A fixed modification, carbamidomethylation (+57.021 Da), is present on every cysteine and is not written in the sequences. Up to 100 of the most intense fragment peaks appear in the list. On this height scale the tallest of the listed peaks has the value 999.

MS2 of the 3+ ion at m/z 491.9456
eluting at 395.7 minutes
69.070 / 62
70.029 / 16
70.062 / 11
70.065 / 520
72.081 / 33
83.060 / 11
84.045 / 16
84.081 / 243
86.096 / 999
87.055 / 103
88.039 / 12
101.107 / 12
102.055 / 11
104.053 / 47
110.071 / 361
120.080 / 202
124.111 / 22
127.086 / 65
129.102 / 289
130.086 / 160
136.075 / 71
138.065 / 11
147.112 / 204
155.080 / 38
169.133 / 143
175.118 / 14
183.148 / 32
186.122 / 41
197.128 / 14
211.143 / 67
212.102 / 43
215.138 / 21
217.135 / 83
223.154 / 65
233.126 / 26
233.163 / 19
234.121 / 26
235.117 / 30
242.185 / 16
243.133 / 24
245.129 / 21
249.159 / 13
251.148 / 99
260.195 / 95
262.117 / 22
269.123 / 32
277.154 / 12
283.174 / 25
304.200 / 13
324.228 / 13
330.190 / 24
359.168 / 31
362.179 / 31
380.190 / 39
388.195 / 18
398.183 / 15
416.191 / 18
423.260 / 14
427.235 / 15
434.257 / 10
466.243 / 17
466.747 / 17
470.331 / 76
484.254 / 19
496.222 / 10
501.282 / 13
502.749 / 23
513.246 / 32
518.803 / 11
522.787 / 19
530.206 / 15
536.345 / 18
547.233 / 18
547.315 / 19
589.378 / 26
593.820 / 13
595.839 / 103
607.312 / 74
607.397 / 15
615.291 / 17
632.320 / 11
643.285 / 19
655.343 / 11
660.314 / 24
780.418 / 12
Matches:
1) HLEINPYHPLIK (high, 99%)
Modified residues: none; Bonds covered: 7 of 11; Source protein: Histidine kinase/HSP90-like ATPase domain-containing protein (TRIADDRAFT_64388, B3SC78); Measured neutral mass: 1472.815 Da; Residues whose order the peaks leave open: H1-L2, I4-N5, P6-Y7, P9-L10
Identified fragments: 86.096 = immonium L/I, 70.065 = immonium P, 110.071 = immonium H, 129.102 = y1-H2O, 84.081 = immonium K-NH3, 147.112 = y1, 130.086 = y1-NH3, 87.055 = immonium N, 251.148 = b2, 260.195 = y2, 470.331 = y4, 607.312 = b5, 136.075 = immonium Y, 211.143 = int(PL), 223.154 = a2, 212.102 = int(NP), 380.190 = b3, 183.148 = int(PL-CO), 362.179 = b3-H2O, 235.117 = int(HP), 243.133 = int(LE), 502.749 = b8++, 215.138 = int(LE-CO), 242.185 = y2-H2O, 84.045 = immonium E-H2O, 607.397 = y5, 398.183 = int(PYH), 324.228 = int(PLI), 304.200 = y5++, 101.107 = immonium K, 102.055 = immonium E, 434.257 = y7++
Looks chimeric with: IMGPNFIPGKKEDLYLK (4+, m/z 491.52): 245.129 = b2, 423.260 = y3, 513.246 = b5, 536.345 = y4, 660.314 = b6

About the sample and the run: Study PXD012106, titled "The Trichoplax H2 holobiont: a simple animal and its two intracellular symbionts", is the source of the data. Organism of origin: Trichoplax sp. H2. The sample: material: whole animals. Peptides were generated by digestion with trypsin. Run on Q Exactive, fragmented with HCD.